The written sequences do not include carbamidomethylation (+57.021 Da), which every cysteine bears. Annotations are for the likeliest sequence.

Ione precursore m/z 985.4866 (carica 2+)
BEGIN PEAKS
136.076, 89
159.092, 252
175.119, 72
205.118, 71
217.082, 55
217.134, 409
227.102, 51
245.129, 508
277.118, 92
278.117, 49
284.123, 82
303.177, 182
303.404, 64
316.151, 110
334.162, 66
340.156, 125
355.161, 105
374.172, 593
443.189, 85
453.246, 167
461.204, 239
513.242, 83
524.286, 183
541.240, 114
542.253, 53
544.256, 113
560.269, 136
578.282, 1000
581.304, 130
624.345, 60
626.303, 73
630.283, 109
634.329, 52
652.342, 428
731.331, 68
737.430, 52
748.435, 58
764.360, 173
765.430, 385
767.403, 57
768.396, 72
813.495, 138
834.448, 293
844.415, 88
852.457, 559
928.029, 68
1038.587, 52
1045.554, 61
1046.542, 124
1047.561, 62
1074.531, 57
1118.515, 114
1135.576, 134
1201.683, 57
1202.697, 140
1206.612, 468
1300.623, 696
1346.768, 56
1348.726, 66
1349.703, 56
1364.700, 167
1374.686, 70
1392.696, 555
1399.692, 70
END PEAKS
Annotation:
- Imm-W, 159.092
- y2, 205.118
- ES internal, 217.082
- PF-CO internal, 217.134
- PF internal, 245.129
- FE internal, 277.118
- PGE internal, 284.123
- y3-H2O, 316.151
- y3, 334.162
- PGEA internal, 355.161
- PFE internal, 374.172
- b4, 453.246
- PFES internal, 461.204
- b5, 524.286
- PGEAW internal, 541.240
- y5-H2O, 560.269
- y5, 578.282
- b6, 581.304
- a7, 624.345
- b7-H2O, 634.329
- b7, 652.342
- a8, 737.430
- y6, 764.360
- b8, 765.430
- b9-H2O, 834.448
- b9, 852.457
- y10, 1118.515
- b12, 1135.576
- b13, 1206.612
- y12-H2O, 1300.623
- a14, 1364.700
- b14-H2O, 1374.686
- b14, 1392.696
Proposed peptide: TTHLAGALSPGEAWPFESV
Chance of being right: 0.99
Other candidates: none found
Modifications: none; Formula: C90H132N22O28; Calculated mass: 1968.9581 Da; Precursor mass error: +0.3 ppm; Bonds covered: 11 of 18; Taxon: Homo sapiens; Measured neutral mass: 1968.959 Da; Stretches of unproven order: T1-L4, P10-E12, P15-F16, S18-V19

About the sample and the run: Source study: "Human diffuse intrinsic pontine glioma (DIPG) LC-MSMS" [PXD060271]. organism=Homo sapiens. Experimental condition: material: cells; extract: anti-Flag immunoprecipitation. The digest was prepared with trypsin. Instrument: Q Exactive HF, HCD.